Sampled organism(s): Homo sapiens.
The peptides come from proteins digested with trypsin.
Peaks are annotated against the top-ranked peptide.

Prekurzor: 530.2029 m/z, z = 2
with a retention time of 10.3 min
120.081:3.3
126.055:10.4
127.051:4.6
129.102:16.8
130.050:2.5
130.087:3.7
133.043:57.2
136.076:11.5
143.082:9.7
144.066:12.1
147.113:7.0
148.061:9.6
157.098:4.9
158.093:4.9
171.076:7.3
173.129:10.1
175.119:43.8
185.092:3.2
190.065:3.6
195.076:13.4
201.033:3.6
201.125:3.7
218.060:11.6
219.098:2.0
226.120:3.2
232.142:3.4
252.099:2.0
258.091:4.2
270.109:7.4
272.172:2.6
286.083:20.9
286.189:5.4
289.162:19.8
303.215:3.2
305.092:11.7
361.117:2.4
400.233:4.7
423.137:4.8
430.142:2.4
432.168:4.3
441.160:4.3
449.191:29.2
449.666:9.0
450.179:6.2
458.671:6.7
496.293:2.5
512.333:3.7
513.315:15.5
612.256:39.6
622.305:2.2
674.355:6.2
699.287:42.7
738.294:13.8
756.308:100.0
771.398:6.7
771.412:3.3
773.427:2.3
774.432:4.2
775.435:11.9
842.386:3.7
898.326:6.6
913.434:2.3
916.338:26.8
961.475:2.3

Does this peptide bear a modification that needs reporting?
Yes, this peptide carries acetylation on the N-terminus, carbamidomethylation on C2 and carbamidomethylation on C6.

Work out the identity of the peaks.
133.043: immonium C(cam) | 136.076: immonium Y | 144.066: b1 | 158.093: y1-17 | 175.119: y1 | 190.065: internal C(cam)G-28 | 218.060: internal C(cam)G | 232.142: y2 | 286.083: b2-18 | 289.162: y3 | 305.092: internal C(cam)GS | 361.117: b3 | 430.142: b4-18 | 432.168: y4-17 | 449.191: y4 | 449.666: y8-18(2+) | 458.671: y8(2+) | 612.256: y5 | 699.287: y6 | 738.294: y7-18 | 756.308: y7 | 898.326: y8-18 | 916.338: y8

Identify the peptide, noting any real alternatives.
(ac)-TC(cam)GSYC(cam)GGR
Posterior probability: 0.99

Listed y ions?
y1, y2, y3, y4, y5, y6, y7 and y8.

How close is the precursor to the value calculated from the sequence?
The error is +0.3 ppm relative to the theoretical m/z of 530.2028.